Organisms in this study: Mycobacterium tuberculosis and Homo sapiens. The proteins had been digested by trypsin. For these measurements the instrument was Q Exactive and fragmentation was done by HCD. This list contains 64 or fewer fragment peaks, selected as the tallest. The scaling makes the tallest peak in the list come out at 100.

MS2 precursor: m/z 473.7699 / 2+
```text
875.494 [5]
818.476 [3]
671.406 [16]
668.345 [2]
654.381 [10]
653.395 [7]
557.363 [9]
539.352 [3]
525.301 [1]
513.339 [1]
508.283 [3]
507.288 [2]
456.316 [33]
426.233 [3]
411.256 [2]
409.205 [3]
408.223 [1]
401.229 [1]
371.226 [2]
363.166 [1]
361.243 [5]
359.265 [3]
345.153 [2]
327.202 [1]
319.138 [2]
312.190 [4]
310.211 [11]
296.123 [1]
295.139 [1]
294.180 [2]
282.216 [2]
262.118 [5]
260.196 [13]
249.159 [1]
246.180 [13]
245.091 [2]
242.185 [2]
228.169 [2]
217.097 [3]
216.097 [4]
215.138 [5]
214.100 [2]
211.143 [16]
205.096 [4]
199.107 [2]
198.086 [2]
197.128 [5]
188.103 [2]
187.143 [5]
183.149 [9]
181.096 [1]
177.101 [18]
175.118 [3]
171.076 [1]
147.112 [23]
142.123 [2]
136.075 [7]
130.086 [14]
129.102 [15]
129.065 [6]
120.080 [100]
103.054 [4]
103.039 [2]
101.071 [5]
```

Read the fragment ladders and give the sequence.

The precursor at m/z 473.7699 with charge 2+ has a neutral mass of 945.525 Da.

y series, C-terminal residue first, counted from water plus a proton (19.018):
y1 147.112: +128.094 = K
y2 246.180: +99.068 = V
y3 359.265: +113.085 = L/I
y4 456.316: +97.051 = P
y5 557.363: +101.047 = T
y6 671.406: +114.043 = N
y7 818.476: +147.070 = F
y8 875.494: +57.018 = G
The gap from the last y ion to the whole peptide (MH+) is 71.04, which corresponds to A

The peptide AGFNTPLVK is the match, with a theoretical mass of 945.528 Da. The masses do not tell L from I, so that choice is not read from the ladders.

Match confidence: secure
Annotated peaks: 120.080: imm F | 456.316: y4 | 147.112: y1 | 177.101: internal GF-CO | 211.143: internal PL | 671.406: y6 | 129.102: y1-H2O | 130.086: y1-NH3 | 246.180: y2 | 310.211: internal PLV | 654.381: y6-NH3 | 557.363: y5 | 183.149: internal PL-CO | 653.395: y6-H2O | 129.065: b2 | 101.071: a2 | 262.118: internal FN | 875.494: y8 | 312.190: internal TPL | 205.096: internal GF | 216.097: internal NT | 818.476: y7 | 359.265: y3 | 539.352: y5-H2O | 426.233: internal NTPL | 294.180: internal TPL-H2O | 198.086: internal NT-H2O | 228.169: y2-H2O | 411.256: internal TPLV | 345.153: internal FNT-H2O | 319.138: internal GFN | 199.107: internal TP | 188.103: internal NT-CO | 327.202: y6-H2O^2+ | 181.096: internal TP-H2O | 363.166: internal FNT | 401.229: y7-NH3^2+